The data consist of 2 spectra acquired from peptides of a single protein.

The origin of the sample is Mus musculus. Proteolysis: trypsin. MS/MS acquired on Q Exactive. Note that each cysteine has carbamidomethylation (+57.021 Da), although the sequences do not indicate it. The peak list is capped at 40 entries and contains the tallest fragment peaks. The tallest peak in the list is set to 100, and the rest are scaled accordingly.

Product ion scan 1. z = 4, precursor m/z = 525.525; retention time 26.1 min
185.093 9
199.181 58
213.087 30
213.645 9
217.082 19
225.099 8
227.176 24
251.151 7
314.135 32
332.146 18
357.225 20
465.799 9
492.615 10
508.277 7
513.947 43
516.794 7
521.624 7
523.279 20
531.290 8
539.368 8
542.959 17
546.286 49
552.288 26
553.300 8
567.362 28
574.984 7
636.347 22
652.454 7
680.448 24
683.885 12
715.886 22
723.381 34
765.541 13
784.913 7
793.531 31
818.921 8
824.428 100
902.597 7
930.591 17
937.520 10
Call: RLSPLLLHHTM[Oxidation]DHSIPDT - near certain
Peak identities:
185.093 9 none
199.181 58 none
213.087 30 none
213.645 9 none
217.082 19 y2-H2O
225.099 8 none
227.176 24 none
251.151 7 none
314.135 32 y3-H2O
332.146 18 y3
357.225 20 b3
465.799 9 b8 2+
492.615 10 none
508.277 7 none
513.947 43 none
516.794 7 none
521.624 7 none
523.279 20 b13 3+
531.290 8 none
539.368 8 a5
542.959 17 none
546.286 49 none
552.288 26 b14 3+
553.300 8 none
567.362 28 b5
574.984 7 none
636.347 22 none
652.454 7 a6
680.448 24 b6
683.885 12 none
715.886 22 b12 2+
723.381 34 none
765.541 13 a7
784.913 7 none
793.531 31 b7
818.921 8 b14-H2O 2+
824.428 100 none
902.597 7 a8
930.591 17 b8
937.520 10 none

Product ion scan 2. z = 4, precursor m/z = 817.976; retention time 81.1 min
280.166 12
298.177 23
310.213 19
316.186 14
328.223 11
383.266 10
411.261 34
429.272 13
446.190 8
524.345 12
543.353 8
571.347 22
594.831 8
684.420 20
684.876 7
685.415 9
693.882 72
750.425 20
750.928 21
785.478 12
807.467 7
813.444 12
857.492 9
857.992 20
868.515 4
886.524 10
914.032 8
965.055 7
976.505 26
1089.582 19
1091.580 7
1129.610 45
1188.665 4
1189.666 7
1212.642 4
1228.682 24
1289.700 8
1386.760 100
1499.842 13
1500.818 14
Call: KVTEILTTAGDVITLTIIPTVIYEHMIKR - near certain
Peak identities:
280.166 12 PTV-H2O internal
298.177 23 PTV internal
310.213 19 ILT-H2O internal
316.186 14 LTT internal
328.223 11 ILT internal
383.266 10 none
411.261 34 IPTV internal
429.272 13 ILTT internal
446.190 8 none
524.345 12 none
543.353 8 a5
571.347 22 b5
594.831 8 y9 2+
684.420 20 none
684.876 7 y11-H2O 2+
685.415 9 none
693.882 72 y11 2+
750.425 20 y12 2+
750.928 21 y12 2+ iso1
785.478 12 b7
807.467 7 none
813.444 12 y6
857.492 9 y14 2+
857.992 20 none
868.515 4 b8-H2O
886.524 10 b8
914.032 8 y15 2+
965.055 7 none
976.505 26 y7
1089.582 19 y8
1091.580 7 none
1129.610 45 b11
1188.665 4 y9
1189.666 7 none
1212.642 4 none
1228.682 24 b12
1289.700 8 y10
1386.760 100 y11
1499.842 13 y12
1500.818 14 none

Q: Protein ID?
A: Syntenin-2 (Sdcbp2, Q99JZ0).

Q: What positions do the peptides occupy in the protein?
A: KVTEILTTAGDVITLTIIPTVIYEHMIKR (247-275), RLSPLLLHHTMDHSIPDT (275-292).

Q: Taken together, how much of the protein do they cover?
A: Coverage: 46 of 292 residues, 16%.